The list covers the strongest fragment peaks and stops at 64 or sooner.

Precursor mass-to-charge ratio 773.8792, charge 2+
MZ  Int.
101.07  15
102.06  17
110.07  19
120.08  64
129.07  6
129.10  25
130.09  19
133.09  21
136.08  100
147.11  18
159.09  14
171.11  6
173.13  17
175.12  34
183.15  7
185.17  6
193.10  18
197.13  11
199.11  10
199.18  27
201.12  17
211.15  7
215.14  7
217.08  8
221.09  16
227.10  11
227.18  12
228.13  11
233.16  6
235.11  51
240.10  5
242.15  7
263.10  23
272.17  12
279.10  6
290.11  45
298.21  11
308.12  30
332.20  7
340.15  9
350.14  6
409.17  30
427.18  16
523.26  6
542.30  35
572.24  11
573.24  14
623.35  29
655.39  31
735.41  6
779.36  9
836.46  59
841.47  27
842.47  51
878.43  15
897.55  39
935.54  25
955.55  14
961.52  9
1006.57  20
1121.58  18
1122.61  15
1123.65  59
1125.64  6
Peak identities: 120.08 [imm F], 136.08 [imm Y], 175.12 [y1], 235.11 [a2], 263.10 [b2], 350.14 [int YDA], 623.35 [y5], 836.46 [y7], 935.54 [y8], 1006.57 [y9], 1121.58 [y10]
Candidates:
* DFYDAVNVFTSLR - 0.99
Formula: C71H103N17O22 | Precursor error: -1.6 ppm | Bond coverage: 7 of 12 | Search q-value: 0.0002 | From protein: AB hydrolase-1 domain-containing protein (Tb05.26K5.620, Q57ZV1) | Protein positions: 324-336 | Precursor neutral mass: 1545.744 Da

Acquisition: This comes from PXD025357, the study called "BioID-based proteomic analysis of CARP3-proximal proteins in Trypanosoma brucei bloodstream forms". Species of origin: Trypanosoma brucei. Conditions of this sample: material: cells; time: bloodstream form. Cleaved with trypsin. Instrument used: Q Exactive. Note that fragments of known charge are reported as if singly charged.